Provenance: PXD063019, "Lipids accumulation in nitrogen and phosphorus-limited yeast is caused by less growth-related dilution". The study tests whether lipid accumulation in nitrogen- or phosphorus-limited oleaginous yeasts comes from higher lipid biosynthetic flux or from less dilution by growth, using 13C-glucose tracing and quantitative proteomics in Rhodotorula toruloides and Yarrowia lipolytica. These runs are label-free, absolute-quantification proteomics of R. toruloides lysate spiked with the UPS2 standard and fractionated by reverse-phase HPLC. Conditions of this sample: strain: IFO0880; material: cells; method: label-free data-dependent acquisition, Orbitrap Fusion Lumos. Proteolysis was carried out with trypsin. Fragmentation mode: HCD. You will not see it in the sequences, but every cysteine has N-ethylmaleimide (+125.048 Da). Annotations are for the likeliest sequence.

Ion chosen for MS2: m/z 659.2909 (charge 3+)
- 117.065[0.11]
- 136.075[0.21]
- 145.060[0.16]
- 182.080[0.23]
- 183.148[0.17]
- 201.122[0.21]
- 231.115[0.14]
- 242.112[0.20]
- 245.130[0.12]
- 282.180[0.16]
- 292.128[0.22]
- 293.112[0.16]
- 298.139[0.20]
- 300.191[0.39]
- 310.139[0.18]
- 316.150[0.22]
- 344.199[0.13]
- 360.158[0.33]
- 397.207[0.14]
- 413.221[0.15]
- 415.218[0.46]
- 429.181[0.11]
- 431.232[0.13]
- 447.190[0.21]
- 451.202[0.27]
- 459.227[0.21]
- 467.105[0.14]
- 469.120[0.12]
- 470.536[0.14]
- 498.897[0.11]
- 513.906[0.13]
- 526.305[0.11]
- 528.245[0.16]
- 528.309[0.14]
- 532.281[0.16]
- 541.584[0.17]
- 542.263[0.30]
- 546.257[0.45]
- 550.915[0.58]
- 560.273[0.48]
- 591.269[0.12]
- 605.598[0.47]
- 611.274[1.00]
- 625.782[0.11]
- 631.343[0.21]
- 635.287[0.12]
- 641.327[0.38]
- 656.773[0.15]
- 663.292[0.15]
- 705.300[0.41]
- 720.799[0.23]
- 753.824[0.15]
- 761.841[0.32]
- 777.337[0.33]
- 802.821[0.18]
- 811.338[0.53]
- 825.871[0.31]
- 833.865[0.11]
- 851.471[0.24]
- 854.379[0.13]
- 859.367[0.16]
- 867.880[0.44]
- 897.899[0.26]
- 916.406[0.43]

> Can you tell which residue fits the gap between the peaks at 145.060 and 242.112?
Gap of 97.052 observed, consistent with residue mass 97.053 for proline (P).

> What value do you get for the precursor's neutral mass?
1974.851 Da, obtained as 3 × (m/z − 1.00728).

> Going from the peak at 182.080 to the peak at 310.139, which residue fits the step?
The difference is 128.059, which corresponds to glutamine (Q), residue mass 128.059.

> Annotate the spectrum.
ion	m/z
y1 +Y	182.080
y2 +Q	310.139
y11++	753.824
y12++ +D	811.338
y13++ +L	867.880
y14++ +P	916.406
y14+++	611.274
b2 +SG	145.060
b3 +P	242.112
b12++	663.292
b14++ +CI	833.865
b15++ +Q	897.899
y2-H2O	292.128
y2-NH3	293.112
y12-NH3++	802.821
y13-NH3++	859.367
b10-H2O++	528.245
a2	117.065
imm. Y	136.075

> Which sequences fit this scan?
{"SGPLDNFADRDHCIQY": "secure, 99%"}